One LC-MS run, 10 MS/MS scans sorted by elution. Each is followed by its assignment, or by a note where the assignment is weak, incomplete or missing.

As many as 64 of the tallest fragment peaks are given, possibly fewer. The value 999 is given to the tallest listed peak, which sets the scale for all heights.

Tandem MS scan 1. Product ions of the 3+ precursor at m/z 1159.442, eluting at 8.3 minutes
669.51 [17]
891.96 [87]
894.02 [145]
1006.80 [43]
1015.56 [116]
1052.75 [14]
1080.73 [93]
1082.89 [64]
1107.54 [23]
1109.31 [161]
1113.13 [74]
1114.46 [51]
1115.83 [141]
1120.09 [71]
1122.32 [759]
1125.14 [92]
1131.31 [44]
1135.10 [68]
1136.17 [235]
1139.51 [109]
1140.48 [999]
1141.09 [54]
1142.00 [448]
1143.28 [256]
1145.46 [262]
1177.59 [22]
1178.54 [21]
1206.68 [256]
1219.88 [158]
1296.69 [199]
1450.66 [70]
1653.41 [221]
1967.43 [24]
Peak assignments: no ion series assigned
Top candidate: not identified

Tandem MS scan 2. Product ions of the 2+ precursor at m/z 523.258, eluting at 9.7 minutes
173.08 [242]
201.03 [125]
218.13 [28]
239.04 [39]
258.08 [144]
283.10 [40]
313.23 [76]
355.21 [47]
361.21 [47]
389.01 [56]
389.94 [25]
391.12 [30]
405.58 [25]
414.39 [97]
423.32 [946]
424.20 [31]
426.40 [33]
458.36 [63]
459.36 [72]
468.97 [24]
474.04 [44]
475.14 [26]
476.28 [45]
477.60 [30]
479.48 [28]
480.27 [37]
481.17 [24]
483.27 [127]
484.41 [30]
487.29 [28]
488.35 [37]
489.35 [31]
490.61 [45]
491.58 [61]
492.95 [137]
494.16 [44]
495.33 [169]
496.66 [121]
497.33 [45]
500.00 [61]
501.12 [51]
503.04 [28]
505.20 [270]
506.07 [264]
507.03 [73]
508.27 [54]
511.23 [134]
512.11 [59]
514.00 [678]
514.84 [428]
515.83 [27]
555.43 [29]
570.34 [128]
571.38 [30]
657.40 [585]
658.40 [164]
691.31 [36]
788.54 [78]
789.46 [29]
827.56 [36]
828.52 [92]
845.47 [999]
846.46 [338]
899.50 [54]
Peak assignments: no ion series assigned
Top candidate: no reliable match

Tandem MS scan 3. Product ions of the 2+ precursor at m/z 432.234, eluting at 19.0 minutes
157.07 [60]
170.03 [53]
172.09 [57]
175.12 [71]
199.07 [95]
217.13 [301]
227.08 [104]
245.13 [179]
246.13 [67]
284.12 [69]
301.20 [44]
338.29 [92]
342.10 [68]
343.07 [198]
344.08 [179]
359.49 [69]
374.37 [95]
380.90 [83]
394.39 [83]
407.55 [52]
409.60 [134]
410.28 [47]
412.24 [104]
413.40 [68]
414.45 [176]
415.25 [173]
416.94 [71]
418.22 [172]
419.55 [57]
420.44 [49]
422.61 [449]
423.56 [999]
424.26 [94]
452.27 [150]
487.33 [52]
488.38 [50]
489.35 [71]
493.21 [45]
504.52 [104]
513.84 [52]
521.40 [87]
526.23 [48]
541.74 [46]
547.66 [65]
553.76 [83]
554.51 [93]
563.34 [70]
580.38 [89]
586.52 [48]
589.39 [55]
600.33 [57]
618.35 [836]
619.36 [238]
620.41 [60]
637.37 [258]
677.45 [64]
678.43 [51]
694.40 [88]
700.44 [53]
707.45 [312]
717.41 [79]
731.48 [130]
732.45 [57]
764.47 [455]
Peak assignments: 374.37 y3 +VQK; 521.40 y4 +F; 707.45 y6 +GE; 764.47 y7 +G; 157.07 b2 +VG; 343.07 b4 +GE; 589.39 b6 +FV; 717.41 b7 +Q; 700.44 b7-NH3; 423.56 precursor-H2O++
Top candidate: VGGEFVQK [more likely than not, 80%]; else none of these [less likely, 20%]

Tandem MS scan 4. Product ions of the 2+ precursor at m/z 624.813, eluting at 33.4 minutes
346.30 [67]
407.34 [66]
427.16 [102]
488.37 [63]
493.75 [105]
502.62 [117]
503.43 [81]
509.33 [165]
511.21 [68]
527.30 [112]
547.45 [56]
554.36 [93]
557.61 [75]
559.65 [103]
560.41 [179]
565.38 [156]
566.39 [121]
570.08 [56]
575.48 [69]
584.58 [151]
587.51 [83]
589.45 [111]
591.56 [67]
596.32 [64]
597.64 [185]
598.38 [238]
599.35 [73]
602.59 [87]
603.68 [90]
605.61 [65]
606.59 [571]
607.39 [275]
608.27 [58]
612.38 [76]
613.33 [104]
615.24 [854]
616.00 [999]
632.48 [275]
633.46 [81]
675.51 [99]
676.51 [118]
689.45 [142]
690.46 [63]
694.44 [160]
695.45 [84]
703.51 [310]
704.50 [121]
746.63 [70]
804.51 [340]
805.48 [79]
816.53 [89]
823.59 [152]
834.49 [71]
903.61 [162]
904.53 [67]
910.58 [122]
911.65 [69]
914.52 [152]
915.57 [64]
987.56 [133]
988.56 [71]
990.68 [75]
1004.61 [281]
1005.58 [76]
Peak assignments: 503.43 y5; 804.51 y8 +DEG; 903.61 y9 +V; 1004.61 y10 +T; 559.65 y11++ +L; 346.30 b3 +MLT; 904.53 b9; 987.56 y10-NH3; 560.41 b5 or y6; 689.45 y7 or b6; 616.00 precursor-H2O++; 988.56 y10-NH3 iso1; 1005.58 y10 iso1
Top candidate: MLTVDEGSAAVR [more likely than not, 80%]; else none of these [less likely, 20%]

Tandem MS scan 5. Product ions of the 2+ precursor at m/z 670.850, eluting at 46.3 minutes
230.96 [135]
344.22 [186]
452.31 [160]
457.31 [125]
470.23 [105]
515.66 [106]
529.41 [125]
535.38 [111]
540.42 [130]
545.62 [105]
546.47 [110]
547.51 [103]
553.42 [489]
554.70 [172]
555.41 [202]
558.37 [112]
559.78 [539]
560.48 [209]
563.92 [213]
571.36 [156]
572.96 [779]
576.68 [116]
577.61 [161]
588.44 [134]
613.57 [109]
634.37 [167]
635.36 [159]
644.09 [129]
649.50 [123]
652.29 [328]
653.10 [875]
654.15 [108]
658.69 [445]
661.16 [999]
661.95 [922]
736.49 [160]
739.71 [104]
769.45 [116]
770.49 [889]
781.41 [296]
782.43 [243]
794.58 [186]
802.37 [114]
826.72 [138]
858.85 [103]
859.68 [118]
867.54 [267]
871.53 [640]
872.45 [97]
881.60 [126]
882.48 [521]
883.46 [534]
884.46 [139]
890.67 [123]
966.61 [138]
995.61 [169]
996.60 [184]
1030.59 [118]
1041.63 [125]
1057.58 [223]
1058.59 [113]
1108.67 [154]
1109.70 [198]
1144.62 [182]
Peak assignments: no ion series assigned
Top candidate: no peptide assigned

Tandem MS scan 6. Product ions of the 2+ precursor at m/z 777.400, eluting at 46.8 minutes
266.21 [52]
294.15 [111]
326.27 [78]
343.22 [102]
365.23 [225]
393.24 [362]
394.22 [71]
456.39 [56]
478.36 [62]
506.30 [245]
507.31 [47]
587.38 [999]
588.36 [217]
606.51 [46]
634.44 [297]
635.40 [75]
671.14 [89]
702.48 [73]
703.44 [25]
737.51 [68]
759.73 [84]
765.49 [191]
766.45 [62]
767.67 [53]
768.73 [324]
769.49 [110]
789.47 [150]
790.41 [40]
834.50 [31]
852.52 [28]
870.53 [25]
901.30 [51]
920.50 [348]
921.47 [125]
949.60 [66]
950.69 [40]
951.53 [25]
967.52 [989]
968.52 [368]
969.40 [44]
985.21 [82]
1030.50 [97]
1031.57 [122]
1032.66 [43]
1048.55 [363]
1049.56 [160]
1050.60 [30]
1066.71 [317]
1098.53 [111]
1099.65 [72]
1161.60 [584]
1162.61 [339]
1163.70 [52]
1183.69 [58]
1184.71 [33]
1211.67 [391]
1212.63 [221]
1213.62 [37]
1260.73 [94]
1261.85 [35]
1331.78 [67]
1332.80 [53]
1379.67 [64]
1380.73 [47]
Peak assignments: no ion series assigned
Top candidate: unknown

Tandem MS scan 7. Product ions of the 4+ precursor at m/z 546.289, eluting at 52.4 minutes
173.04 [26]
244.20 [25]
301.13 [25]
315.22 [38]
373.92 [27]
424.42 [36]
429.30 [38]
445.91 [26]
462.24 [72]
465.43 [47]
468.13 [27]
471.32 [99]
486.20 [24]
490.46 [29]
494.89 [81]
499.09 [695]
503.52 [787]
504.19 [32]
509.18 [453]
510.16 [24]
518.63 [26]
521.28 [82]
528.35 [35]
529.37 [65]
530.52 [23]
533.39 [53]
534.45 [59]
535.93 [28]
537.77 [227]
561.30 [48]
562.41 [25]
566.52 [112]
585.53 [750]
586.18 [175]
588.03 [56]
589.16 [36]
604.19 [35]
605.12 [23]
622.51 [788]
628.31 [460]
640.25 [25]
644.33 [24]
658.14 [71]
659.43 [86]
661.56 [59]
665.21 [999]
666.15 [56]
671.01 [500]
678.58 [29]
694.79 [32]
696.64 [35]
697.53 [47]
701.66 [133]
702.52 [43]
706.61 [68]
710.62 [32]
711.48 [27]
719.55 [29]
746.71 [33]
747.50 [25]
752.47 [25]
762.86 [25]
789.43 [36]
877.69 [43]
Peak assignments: 529.37 y4; 644.33 y5 +D; 471.32 y12+++; 509.18 y13+++ +L; 566.52 y15+++ +GD; 585.53 y16+++ +G; 628.31 y17+++ +Q; 671.01 y18+++ +Q; 173.04 b2 +TA; 301.13 b3 +Q; 429.30 b4 +Q; 486.20 b5 +G; 658.14 b7 +GD; 640.25 b7-H2O; 530.52 y4 iso1
Top candidate: TAQQGGDLGFHQNLADLIKR [almost certain, 98%]
Modifications: none
Cleavages seen: 8 of 19

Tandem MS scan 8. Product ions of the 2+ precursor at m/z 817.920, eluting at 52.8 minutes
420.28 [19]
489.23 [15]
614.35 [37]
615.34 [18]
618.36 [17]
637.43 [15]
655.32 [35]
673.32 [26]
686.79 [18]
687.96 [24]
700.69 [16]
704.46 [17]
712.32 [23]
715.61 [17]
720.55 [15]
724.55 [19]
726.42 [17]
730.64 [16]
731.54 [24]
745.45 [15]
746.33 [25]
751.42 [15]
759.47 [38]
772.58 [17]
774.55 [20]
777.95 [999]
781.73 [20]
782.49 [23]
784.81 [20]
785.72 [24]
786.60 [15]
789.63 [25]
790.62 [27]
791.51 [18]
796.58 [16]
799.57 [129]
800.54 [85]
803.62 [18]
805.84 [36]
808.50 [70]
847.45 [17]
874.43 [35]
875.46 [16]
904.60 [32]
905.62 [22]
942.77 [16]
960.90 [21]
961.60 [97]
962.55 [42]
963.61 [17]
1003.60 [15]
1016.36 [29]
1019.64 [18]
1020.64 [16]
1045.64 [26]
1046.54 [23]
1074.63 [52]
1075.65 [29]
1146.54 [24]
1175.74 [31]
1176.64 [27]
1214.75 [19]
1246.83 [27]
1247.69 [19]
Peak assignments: no ion series assigned
Top candidate: not identified

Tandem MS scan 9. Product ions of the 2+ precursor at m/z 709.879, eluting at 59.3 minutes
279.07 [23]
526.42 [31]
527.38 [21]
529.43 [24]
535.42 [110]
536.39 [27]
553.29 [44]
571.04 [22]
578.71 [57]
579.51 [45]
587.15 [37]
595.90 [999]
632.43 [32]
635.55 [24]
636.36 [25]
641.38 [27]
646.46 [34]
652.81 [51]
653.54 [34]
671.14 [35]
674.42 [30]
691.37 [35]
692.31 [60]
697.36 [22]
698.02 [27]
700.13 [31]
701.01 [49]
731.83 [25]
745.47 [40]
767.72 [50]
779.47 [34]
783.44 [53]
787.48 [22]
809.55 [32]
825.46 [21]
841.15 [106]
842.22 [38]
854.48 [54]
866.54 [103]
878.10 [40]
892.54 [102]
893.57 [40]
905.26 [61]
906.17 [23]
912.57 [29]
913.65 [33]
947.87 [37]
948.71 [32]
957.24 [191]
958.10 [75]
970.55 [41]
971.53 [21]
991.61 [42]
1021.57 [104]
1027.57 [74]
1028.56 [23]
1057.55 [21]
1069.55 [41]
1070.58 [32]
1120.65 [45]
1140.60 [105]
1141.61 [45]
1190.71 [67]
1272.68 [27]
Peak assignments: 632.43 y6; 745.47 y7 +L; 892.54 y8 +F; 1021.57 y9 +E; 1120.65 y10 +V; 595.90 y11++ +A; 674.42 b7; 787.48 b8 +L; 1272.68 b13; 893.57 y8 iso1
Top candidate: VAGAVEFLDDAALK [highly likely, 90%]
Modifications: none
Cleavages seen: 7 of 13

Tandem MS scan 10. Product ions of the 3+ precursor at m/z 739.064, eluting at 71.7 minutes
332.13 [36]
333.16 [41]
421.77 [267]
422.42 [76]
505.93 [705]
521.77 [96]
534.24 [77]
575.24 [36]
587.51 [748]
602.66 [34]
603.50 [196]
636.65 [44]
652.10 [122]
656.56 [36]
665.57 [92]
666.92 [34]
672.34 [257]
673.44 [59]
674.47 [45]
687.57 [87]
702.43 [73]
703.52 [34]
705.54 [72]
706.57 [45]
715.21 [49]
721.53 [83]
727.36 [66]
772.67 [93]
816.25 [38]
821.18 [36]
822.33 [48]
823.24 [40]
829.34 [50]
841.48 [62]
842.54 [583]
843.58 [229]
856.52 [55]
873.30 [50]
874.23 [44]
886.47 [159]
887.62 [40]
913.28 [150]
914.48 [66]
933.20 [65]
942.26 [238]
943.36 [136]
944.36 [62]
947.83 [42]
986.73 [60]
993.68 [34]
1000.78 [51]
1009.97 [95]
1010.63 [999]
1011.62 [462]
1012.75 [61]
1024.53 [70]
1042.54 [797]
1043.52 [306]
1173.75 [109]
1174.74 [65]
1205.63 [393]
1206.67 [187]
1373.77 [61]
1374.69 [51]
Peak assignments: no ion series assigned
Top candidate: unassigned

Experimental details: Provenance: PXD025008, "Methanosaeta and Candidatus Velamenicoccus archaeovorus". Experimental condition: run type: fraction series; organism: Methanosaeta and Candidatus Velamenicoccus archaeovorus (enrichment culture); material: cells; medium: methanogenic medium with limonene as carbon source; fraction: gel slice 10. The proteins had been digested by trypsin. The mass spectrometer used was LTQ Orbitrap Velos, with CID as the fragmentation method. Fragment tolerance: 0.5 m/z.